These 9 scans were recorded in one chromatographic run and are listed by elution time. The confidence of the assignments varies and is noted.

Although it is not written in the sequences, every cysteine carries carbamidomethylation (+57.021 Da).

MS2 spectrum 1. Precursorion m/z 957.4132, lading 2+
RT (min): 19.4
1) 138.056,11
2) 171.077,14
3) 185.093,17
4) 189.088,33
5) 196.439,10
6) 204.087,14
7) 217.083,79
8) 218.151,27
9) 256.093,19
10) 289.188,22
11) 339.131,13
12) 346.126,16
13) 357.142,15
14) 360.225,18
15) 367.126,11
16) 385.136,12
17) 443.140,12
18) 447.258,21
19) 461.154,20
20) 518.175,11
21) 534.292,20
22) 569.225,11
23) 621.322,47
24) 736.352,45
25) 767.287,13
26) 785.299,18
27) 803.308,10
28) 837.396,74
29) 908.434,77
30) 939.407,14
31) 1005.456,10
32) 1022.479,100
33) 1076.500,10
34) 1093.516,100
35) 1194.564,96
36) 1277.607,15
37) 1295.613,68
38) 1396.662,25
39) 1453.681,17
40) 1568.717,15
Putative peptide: SEEDLCCPVCRDVFK - 60%
Measured neutral mass: 1912.812 Da
Identified fragments:
  1453.681 y11
  1568.717 y12
  217.083 b2
  346.126 b3
  461.154 b4
  443.140 b4-H2O
  189.088 a2

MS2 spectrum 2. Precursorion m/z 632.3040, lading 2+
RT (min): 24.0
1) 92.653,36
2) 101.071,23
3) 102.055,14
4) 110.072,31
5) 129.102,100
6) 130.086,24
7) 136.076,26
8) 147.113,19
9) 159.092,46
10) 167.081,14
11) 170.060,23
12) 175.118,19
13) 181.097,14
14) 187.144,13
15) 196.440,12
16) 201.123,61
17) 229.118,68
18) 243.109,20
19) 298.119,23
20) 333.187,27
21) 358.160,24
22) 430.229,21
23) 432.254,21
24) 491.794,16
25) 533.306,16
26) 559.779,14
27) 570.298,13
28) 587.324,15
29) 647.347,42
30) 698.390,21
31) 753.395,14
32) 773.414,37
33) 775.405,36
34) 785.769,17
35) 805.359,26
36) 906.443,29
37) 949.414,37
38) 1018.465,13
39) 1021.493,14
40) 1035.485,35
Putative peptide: VEEMQNTVASR - 99%
Mods: none; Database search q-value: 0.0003; Protein match: Golgin A3 (GOLGA3, A0A671TGZ9); Protein positions: 557-567; Measured neutral mass: 1262.593 Da; Order not shown by the fragments: V1-E2, A9-S10
Identified fragments:
  175.118 y1
  333.187 y3
  432.254 y4
  533.306 y5
  647.347 y6
  775.405 y7
  906.443 y8
  1035.485 y9
  229.118 b2
  358.160 b3
  1018.465 y9-NH3
  201.123 a2
  101.071 Q immonium
  102.055 E immonium

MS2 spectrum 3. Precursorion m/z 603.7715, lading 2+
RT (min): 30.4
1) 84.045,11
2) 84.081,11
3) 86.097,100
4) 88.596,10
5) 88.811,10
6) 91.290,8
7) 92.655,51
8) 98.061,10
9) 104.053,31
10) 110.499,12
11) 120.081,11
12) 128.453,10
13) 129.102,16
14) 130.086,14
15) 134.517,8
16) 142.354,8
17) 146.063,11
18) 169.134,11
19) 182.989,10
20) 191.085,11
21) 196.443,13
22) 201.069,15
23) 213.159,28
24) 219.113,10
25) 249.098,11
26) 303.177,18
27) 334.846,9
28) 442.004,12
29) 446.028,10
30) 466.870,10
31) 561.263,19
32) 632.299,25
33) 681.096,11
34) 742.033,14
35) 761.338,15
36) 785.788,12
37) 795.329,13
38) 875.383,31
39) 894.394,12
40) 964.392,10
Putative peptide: MSINEAEEQR - 90%
Mods: none; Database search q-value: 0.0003; Protein match: Desmoplakin b (LOC115591463, A0A671W820); Protein positions: 1100-1109; Measured neutral mass: 1205.528 Da; Order not shown by the fragments: M1-I3, Q9-R10
Identified fragments:
  303.177 y2
  561.263 y4
  632.299 y5
  761.338 y6
  875.383 y7
  201.069 b2-H2O
  191.085 a2
  84.045 E-H2O immonium
  86.097 L/I immonium
  104.053 M immonium

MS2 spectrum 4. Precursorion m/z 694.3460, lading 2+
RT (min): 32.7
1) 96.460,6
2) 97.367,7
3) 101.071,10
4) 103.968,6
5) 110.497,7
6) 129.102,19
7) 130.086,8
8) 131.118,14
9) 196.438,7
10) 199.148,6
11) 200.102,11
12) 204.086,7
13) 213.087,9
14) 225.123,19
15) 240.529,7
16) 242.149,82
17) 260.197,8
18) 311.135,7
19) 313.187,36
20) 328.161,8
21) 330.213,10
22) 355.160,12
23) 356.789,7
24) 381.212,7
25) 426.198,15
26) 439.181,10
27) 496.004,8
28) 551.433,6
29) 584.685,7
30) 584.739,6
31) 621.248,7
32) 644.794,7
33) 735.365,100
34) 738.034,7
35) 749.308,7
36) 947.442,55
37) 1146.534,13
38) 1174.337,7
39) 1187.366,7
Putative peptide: IQAQPDPEQAYK - 90%
Mods: none; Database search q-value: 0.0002; Protein match: Dehydrogenase/reductase SDR family member 6 (BDH2, A0A671WXL2); Protein positions: 189-200; Measured neutral mass: 1386.677 Da; Order not shown by the fragments: I1-Q2, P5-D6, P7-Q9, A10-K12
Identified fragments:
  381.212 y3
  735.365 y6
  947.442 y8
  1146.534 y10
  242.149 b2
  313.187 b3
  129.102 y1-H2O
  130.086 y1-NH3
  225.123 b2-NH3
  200.102 internal-QA
  213.087 internal-PD
  328.161 internal-QAQ
  355.160 internal-PEQ
  426.198 internal-PEQA
  439.181 internal-PDPE
  101.071 Q immonium

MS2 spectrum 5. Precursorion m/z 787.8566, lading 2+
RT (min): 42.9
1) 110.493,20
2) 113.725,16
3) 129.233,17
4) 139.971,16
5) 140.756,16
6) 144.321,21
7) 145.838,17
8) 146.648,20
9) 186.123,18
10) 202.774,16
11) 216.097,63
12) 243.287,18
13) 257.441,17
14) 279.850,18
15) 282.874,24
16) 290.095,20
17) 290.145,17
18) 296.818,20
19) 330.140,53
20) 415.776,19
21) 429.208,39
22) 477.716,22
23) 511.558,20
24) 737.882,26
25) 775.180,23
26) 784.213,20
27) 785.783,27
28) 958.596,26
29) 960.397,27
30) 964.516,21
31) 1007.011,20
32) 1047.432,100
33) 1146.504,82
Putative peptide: TNNVVSYQYTDDR - 99%
Mods: none; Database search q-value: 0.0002; Protein match: C-C motif chemokine (LOC115573652, A0A671WZE2); Protein positions: 50-62; Measured neutral mass: 1573.699 Da; Order not shown by the fragments: T1-N2, Y7-D11, D12-R13
Identified fragments:
  290.145 y2
  960.397 y7
  1047.432 y8
  1146.504 y9
  216.097 b2
  330.140 b3
  429.208 b4

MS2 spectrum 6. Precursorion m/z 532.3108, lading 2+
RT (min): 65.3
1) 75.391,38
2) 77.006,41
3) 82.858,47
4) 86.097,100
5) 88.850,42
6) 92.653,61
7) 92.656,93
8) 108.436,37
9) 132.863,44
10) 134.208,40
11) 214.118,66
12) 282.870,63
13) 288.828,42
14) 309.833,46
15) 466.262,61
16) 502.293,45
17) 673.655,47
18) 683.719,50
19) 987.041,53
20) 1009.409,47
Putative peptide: VGGALTVTAFK - 60%
Measured neutral mass: 1062.607 Da
Identified fragments:
  466.262 y4
  214.118 b3
  86.097 L/I immonium

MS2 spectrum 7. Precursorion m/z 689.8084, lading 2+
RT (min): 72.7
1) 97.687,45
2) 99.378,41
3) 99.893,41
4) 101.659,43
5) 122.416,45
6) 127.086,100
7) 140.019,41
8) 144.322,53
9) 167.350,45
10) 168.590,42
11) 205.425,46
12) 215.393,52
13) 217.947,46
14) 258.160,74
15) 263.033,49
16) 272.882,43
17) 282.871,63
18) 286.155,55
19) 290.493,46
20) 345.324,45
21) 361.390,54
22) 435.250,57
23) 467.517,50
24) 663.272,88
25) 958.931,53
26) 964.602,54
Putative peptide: VWEGPFPSDGCK - 60%
Measured neutral mass: 1377.602 Da
Identified fragments:
  663.272 y6
  286.155 b2
  258.160 a2

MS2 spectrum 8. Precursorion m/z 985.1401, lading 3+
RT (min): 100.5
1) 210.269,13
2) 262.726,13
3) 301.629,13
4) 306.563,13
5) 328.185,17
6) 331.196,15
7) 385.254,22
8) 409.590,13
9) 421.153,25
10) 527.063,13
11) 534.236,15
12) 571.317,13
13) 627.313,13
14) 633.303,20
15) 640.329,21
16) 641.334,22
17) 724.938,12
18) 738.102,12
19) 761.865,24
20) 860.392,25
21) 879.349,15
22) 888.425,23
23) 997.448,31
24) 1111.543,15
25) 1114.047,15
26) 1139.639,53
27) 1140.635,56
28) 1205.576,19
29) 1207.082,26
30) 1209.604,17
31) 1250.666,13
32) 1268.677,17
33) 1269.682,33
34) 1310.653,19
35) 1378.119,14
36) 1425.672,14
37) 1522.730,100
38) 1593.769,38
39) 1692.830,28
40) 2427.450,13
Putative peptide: VVETDPSPYCIVAPDTVIHCEGEPIR - 99%
Mods: only the fixed ones; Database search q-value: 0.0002; Protein match: Transitional endoplasmic reticulum ATPase (VCP, A0A671VWG5); Protein positions: 165-190; Measured neutral mass: 2952.398 Da; Order not shown by the fragments: T4-D5, P6-I11, V17-I18, C20-E21, G22-E23, P24-R26
Identified fragments:
  385.254 y3
  571.317 y5
  860.392 y7
  997.448 y8
  1209.604 y10
  1310.653 y11
  1425.672 y12
  1522.730 y13
  761.865 y13^2+
  1593.769 y14
  1692.830 y15
  1205.576 y21^2+
  1378.119 y24^2+
  328.185 b3
  421.153 internal-PYC
  534.236 internal-PYCI
  633.303 internal-PYCIV

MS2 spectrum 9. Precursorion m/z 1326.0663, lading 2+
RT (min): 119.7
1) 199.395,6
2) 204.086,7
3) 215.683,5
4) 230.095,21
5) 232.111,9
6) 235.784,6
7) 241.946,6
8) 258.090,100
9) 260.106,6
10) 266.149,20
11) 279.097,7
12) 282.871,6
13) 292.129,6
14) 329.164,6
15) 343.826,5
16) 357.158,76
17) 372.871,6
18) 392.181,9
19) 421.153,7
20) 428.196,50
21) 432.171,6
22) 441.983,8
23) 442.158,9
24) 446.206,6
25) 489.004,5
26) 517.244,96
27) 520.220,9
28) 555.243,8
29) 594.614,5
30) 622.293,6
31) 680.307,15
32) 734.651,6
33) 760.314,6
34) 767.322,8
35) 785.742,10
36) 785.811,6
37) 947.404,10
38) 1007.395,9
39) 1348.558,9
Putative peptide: IYDYYQTSDQAETEYTYPCVAA - 90%
Mods: only the fixed ones; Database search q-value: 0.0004; Protein match: Alpha-2-macroglobulin (Q67EX5); Protein positions: 454-475; Measured neutral mass: 2650.118 Da; Order not shown by the fragments: I1-D3, Y5-T7, S8-A11, E12-T16, P18-A22
Identified fragments:
  517.244 y5
  680.307 y6
  392.181 b3
  555.243 b4
  947.404 b7
  1348.558 b11
  357.158 internal-PCV
  421.153 internal-YPC
  428.196 internal-PCVA
  432.171 internal-QTSD
  442.158 internal-YDY
  520.220 internal-YPCV

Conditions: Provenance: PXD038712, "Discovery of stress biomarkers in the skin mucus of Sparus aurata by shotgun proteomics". Species: Sparus aurata. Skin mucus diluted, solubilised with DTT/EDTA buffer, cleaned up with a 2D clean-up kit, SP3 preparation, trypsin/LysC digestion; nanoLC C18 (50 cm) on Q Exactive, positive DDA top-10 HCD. Digestion of the proteins employed trypsin. Note that the instrument was Q Exactive.